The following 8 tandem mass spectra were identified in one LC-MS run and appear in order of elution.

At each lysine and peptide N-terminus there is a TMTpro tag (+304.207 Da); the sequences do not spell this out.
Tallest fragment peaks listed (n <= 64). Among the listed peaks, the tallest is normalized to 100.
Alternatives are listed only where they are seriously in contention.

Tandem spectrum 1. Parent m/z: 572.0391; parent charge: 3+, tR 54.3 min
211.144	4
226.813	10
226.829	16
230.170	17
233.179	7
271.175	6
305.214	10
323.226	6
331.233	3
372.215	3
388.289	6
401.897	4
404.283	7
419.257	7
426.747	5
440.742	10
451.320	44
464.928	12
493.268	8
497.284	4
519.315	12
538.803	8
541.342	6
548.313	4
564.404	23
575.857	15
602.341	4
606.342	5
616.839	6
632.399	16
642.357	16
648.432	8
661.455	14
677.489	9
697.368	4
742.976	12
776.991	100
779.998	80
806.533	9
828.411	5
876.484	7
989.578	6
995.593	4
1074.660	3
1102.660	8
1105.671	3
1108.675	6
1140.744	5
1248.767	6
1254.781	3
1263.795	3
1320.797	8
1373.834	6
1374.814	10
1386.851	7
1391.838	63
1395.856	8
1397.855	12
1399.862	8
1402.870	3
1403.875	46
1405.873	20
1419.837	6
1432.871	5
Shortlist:
* NGKELLK (near certain, 99%)
Mods: only the fixed ones; Precursor mass error: -0.9 ppm; Explained intensity: 20%
Interpreted peaks:
211.144	4	?
226.813	10	?
226.829	16	?
230.170	17	?
233.179	7	?
271.175	6	?
305.214	10	cleaved tag
323.226	6	?
331.233	3	?
372.215	3	?
388.289	6	?
401.897	4	?
404.283	7	?
419.257	7	b1
426.747	5	?
440.742	10	?
451.320	44	y1
464.928	12	?
493.268	8	?
497.284	4	?
519.315	12	b4++
538.803	8	?
541.342	6	?
548.313	4	?
564.404	23	y2
575.857	15	b5++
602.341	4	?
606.342	5	?
616.839	6	?
632.399	16	b6++
642.357	16	?
648.432	8	y6++
661.455	14	?
677.489	9	y3
697.368	4	?
742.976	12	?
776.991	100	?
779.998	80	?
806.533	9	y4
828.411	5	?
876.484	7	?
989.578	6	?
995.593	4	?
1074.660	3	?
1102.660	8	?
1105.671	3	?
1108.675	6	?
1140.744	5	?
1248.767	6	?
1254.781	3	?
1263.795	3	b6
1320.797	8	?
1373.834	6	?
1374.814	10	?
1386.851	7	?
1391.838	63	?
1395.856	8	?
1397.855	12	?
1399.862	8	?
1402.870	3	?
1403.875	46	?
1405.873	20	?
1419.837	6	?
1432.871	5	?

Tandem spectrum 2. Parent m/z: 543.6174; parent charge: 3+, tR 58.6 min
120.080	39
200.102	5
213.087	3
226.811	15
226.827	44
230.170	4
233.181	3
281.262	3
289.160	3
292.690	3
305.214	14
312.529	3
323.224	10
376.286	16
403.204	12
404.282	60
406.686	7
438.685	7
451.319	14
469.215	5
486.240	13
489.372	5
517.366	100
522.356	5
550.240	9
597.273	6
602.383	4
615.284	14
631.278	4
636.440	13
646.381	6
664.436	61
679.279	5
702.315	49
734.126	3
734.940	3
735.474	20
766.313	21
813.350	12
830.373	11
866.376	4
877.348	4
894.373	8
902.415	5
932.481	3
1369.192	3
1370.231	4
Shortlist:
* VLFAQSEM[Oxidation]NNR (near certain, 99%)
Mods: oxidation on M8; Precursor mass error: -0.6 ppm; Explained intensity: 74%
Interpreted peaks:
120.080	39	Imm-F
200.102	5	internal AQ
213.087	3	?
226.811	15	?
226.827	44	?
230.170	4	?
233.181	3	?
281.262	3	?
289.160	3	y2
292.690	3	?
305.214	14	cleaved tag
312.529	3	?
323.224	10	?
376.286	16	a1
403.204	12	y3
404.282	60	b1
406.686	7	?
438.685	7	y7-H2O++
451.319	14	?
469.215	5	?
486.240	13	y4-CH4SO
489.372	5	a2
517.366	100	b2
522.356	5	?
550.240	9	y4
597.273	6	?
602.383	4	?
615.284	14	y5-CH4SO
631.278	4	?
636.440	13	a3
646.381	6	?
664.436	61	b3
679.279	5	y5
702.315	49	y6-CH4SO
734.126	3	?
734.940	3	?
735.474	20	b4
766.313	21	y6
813.350	12	?
830.373	11	y7-CH4SO
866.376	4	?
877.348	4	y7-NH3
894.373	8	y7
902.415	5	?
932.481	3	?
1369.192	3	?
1370.231	4	?

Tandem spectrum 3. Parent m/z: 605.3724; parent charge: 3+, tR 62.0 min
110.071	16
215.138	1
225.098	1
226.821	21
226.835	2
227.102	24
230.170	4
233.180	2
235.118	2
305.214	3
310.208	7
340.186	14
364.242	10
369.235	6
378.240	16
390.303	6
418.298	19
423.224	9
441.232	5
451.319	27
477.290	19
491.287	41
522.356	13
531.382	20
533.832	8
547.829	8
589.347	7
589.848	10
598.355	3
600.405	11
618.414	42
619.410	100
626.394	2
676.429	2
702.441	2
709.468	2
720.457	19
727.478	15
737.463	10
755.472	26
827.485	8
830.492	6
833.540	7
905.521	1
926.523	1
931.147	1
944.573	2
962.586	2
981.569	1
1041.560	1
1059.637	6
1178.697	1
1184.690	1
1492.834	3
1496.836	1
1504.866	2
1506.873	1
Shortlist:
* ILSHPELTPAK (near certain, 99%)
Mods: only the fixed ones; Precursor mass error: -0.3 ppm; Explained intensity: 82%
Interpreted peaks:
110.071	16	Imm-H
215.138	1	internal LT
225.098	1	internal SH
226.821	21	?
226.835	2	?
227.102	24	internal PE
230.170	4	?
233.180	2	?
235.118	2	internal HP
305.214	3	cleaved tag
310.208	7	y3++
340.186	14	internal PEL
364.242	10	?
369.235	6	b4-H2O++
378.240	16	b4++
390.303	6	a1
418.298	19	b1
423.224	9	?
441.232	5	internal PELT
451.319	27	y1
477.290	19	?
491.287	41	b6++
522.356	13	y2
531.382	20	b2
533.832	8	?
547.829	8	b7++
589.347	7	b8-H2O++
589.848	10	y8-H2O++
598.355	3	b8++
600.405	11	b3-H2O
618.414	42	b3
619.410	100	y3
626.394	2	?
676.429	2	?
702.441	2	y4-H2O
709.468	2	?
720.457	19	y4
727.478	15	a4
737.463	10	b4-H2O
755.472	26	b4
827.485	8	?
830.492	6	?
833.540	7	y5
905.521	1	?
926.523	1	?
931.147	1	?
944.573	2	y6-H2O
962.586	2	y6
981.569	1	b6
1041.560	1	?
1059.637	6	y7
1178.697	1	?
1184.690	1	?
1492.834	3	?
1496.836	1	?
1504.866	2	?
1506.873	1	?

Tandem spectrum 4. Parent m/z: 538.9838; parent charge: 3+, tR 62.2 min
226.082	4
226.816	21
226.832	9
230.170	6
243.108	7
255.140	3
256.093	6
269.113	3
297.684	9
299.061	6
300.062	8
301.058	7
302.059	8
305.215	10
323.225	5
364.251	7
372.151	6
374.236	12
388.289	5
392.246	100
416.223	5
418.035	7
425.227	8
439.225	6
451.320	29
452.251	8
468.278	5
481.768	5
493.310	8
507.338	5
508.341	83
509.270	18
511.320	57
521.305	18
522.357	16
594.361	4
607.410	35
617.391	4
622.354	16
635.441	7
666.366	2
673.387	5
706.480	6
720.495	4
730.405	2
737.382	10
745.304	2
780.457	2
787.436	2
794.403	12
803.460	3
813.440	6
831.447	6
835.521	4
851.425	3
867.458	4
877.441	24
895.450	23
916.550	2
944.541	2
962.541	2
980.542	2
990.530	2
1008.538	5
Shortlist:
* M[Oxidation]GLDGTLVGK (near certain, 99%)
Mods: oxidation on M1; Precursor mass error: -0.7 ppm; Explained intensity: 41%
Interpreted peaks:
226.082	4	?
226.816	21	?
226.832	9	?
230.170	6	?
243.108	7	?
255.140	3	?
256.093	6	?
269.113	3	?
297.684	9	?
299.061	6	?
300.062	8	?
301.058	7	?
302.059	8	?
305.215	10	cleaved tag
323.225	5	?
364.251	7	?
372.151	6	?
374.236	12	?
388.289	5	?
392.246	100	?
416.223	5	?
418.035	7	?
425.227	8	?
439.225	6	?
451.320	29	y1
452.251	8	b1
468.278	5	?
481.768	5	?
493.310	8	?
507.338	5	?
508.341	83	y2
509.270	18	b2
511.320	57	?
521.305	18	?
522.357	16	?
594.361	4	a3
607.410	35	y3
617.391	4	?
622.354	16	b3
635.441	7	?
666.366	2	?
673.387	5	b4-CH4SO
706.480	6	?
720.495	4	y4
730.405	2	b5-CH4SO
737.382	10	b4
745.304	2	?
780.457	2	?
787.436	2	?
794.403	12	b5
803.460	3	?
813.440	6	?
831.447	6	?
835.521	4	?
851.425	3	?
867.458	4	a6
877.441	24	b6-H2O
895.450	23	b6
916.550	2	?
944.541	2	b7-CH4SO
962.541	2	?
980.542	2	a7
990.530	2	b7-H2O
1008.538	5	b7

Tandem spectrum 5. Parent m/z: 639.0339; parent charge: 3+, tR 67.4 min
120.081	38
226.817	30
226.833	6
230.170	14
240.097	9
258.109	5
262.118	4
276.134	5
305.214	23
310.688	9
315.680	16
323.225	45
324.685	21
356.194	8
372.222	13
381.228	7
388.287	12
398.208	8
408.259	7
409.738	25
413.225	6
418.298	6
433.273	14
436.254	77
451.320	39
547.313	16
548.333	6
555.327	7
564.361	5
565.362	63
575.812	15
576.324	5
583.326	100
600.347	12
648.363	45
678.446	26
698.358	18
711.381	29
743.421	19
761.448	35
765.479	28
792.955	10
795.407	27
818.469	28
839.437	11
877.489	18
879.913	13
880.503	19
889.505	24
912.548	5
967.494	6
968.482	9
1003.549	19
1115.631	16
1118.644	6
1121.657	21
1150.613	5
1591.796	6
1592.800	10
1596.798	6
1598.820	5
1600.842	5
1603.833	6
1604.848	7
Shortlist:
* QNTLGANFSLNK (near certain, 99%)
Mods: only the fixed ones; Precursor mass error: -1.1 ppm; Explained intensity: 36%
Interpreted peaks:
120.081	38	Imm-F
226.817	30	?
226.833	6	?
230.170	14	?
240.097	9	?
258.109	5	?
262.118	4	?
276.134	5	?
305.214	23	cleaved tag
310.688	9	?
315.680	16	?
323.225	45	?
324.685	21	?
356.194	8	internal LGAN
372.222	13	?
381.228	7	?
388.287	12	?
398.208	8	?
408.259	7	?
409.738	25	?
413.225	6	?
418.298	6	?
433.273	14	b1
436.254	77	?
451.320	39	y1
547.313	16	b2
548.333	6	y2-NH3
555.327	7	?
564.361	5	?
565.362	63	y2
575.812	15	?
576.324	5	?
583.326	100	?
600.347	12	?
648.363	45	b3
678.446	26	y3
698.358	18	?
711.381	29	?
743.421	19	?
761.448	35	b4
765.479	28	y4
792.955	10	?
795.407	27	?
818.469	28	b5
839.437	11	?
877.489	18	?
879.913	13	?
880.503	19	?
889.505	24	b6
912.548	5	y5
967.494	6	?
968.482	9	?
1003.549	19	b7
1115.631	16	?
1118.644	6	?
1121.657	21	?
1150.613	5	b8
1591.796	6	?
1592.800	10	?
1596.798	6	?
1598.820	5	?
1600.842	5	?
1603.833	6	?
1604.848	7	?

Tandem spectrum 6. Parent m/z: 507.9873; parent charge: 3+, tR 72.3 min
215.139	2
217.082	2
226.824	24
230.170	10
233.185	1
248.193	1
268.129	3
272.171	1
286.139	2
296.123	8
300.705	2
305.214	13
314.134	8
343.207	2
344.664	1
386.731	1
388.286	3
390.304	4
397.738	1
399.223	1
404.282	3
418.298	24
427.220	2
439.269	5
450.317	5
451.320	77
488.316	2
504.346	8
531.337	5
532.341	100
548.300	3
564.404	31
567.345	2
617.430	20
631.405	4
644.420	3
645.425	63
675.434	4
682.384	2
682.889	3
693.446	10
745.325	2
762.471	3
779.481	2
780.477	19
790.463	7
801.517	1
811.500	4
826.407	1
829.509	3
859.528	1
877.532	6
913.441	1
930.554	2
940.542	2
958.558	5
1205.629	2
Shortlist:
* LNLPSEIK (very likely, 90%)
* LNIPSEIK (long shot, 5%)
Mods: only the fixed ones; Precursor mass error: -1.5 ppm; Explained intensity: 81%
Interpreted peaks (best match):
215.139	2	?
217.082	2	internal SE
226.824	24	?
230.170	10	?
233.185	1	?
248.193	1	?
268.129	3	?
272.171	1	?
286.139	2	?
296.123	8	internal PSE-H2O
300.705	2	?
305.214	13	cleaved tag
314.134	8	internal PSE
343.207	2	?
344.664	1	?
386.731	1	?
388.286	3	?
390.304	4	a1
397.738	1	?
399.223	1	?
404.282	3	?
418.298	24	b1
427.220	2	internal LPSE
439.269	5	y5++
450.317	5	?
451.320	77	y1
488.316	2	?
504.346	8	a2
531.337	5	?
532.341	100	b2
548.300	3	?
564.404	31	y2
567.345	2	?
617.430	20	a3
631.405	4	?
644.420	3	?
645.425	63	b3
675.434	4	y3-H2O
682.384	2	?
682.889	3	?
693.446	10	y3
745.325	2	?
762.471	3	y4-H2O
779.481	2	?
780.477	19	y4
790.463	7	?
801.517	1	a5
811.500	4	b5-H2O
826.407	1	?
829.509	3	b5
859.528	1	y5-H2O
877.532	6	y5
913.441	1	?
930.554	2	a6
940.542	2	b6-H2O
958.558	5	b6
1205.629	2	?

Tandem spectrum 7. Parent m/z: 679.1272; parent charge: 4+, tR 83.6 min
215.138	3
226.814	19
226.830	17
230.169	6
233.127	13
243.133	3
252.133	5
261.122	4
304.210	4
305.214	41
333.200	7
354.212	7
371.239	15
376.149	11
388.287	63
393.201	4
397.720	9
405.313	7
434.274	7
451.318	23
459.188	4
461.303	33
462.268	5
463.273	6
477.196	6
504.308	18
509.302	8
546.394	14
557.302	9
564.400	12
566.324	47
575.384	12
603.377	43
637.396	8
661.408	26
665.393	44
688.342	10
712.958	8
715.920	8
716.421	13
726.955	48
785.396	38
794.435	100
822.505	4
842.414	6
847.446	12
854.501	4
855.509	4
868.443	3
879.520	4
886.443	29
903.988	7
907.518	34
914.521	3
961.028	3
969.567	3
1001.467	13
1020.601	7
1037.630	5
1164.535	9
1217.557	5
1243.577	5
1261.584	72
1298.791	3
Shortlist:
* GFGVELLKPYDTPMGEPVR (near certain, 99%)
Mods: only the fixed ones; Precursor mass error: -0.3 ppm; Explained intensity: 61%
Interpreted peaks:
215.138	3	internal EL-CO
226.814	19	?
226.830	17	?
230.169	6	?
233.127	13	internal PY-CO
243.133	3	internal EL
252.133	5	?
261.122	4	internal PY
304.210	4	?
305.214	41	cleaved tag
333.200	7	?
354.212	7	y3-NH3
371.239	15	y3
376.149	11	internal PYD
388.287	63	?
393.201	4	y7++
397.720	9	?
405.313	7	?
434.274	7	?
451.318	23	?
459.188	4	?
461.303	33	?
462.268	5	?
463.273	6	?
477.196	6	internal PYDT
504.308	18	?
509.302	8	b2
546.394	14	internal LK
557.302	9	y5
564.400	12	?
566.324	47	b3
575.384	12	?
603.377	43	?
637.396	8	a4
661.408	26	?
665.393	44	b4
688.342	10	y6
712.958	8	?
715.920	8	?
716.421	13	?
726.955	48	b8++
785.396	38	y7
794.435	100	b5
822.505	4	?
842.414	6	?
847.446	12	y12++
854.501	4	?
855.509	4	?
868.443	3	?
879.520	4	a6
886.443	29	y8
903.988	7	y13++
907.518	34	b6
914.521	3	b11++
961.028	3	?
969.567	3	?
1001.467	13	y9
1020.601	7	b7
1037.630	5	?
1164.535	9	y10
1217.557	5	?
1243.577	5	y11-H2O
1261.584	72	y11
1298.791	3	?

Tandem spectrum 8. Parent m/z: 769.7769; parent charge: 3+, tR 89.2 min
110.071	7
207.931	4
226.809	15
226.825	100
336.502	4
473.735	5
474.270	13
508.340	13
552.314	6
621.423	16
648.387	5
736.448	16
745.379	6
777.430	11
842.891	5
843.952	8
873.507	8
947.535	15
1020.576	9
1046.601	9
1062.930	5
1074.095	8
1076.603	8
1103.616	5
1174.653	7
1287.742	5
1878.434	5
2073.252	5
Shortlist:
* TLEELGVGALFHDIGK (near certain, 99%)
Mods: only the fixed ones; Precursor mass error: -1.8 ppm; Explained intensity: 42%
Interpreted peaks:
110.071	7	Imm-H
207.931	4	?
226.809	15	?
226.825	100	?
336.502	4	?
473.735	5	?
474.270	13	?
508.340	13	y2
552.314	6	?
621.423	16	y3
648.387	5	b3
736.448	16	y4
745.379	6	?
777.430	11	b4
842.891	5	?
843.952	8	b13++
873.507	8	y5
947.535	15	b6
1020.576	9	y6
1046.601	9	b7
1062.930	5	?
1074.095	8	?
1076.603	8	?
1103.616	5	b8
1174.653	7	b9
1287.742	5	b10
1878.434	5	?
2073.252	5	?

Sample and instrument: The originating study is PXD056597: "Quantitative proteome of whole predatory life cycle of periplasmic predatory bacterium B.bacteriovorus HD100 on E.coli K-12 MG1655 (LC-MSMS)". Taxonomy: Bdellovibrio bacteriovorus HD100. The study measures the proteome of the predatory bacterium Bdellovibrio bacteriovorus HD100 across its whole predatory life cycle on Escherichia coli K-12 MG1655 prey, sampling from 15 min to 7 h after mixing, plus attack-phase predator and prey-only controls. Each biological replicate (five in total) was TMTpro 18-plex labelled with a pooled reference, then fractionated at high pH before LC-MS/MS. Experimental condition: strain: HD100 and K-12 MG1655; material: cell pellet; genotype: wild type; medium: Ca/HEPES buffer. Proteins were digested with trypsin. MS instrument: Orbitrap Fusion Lumos.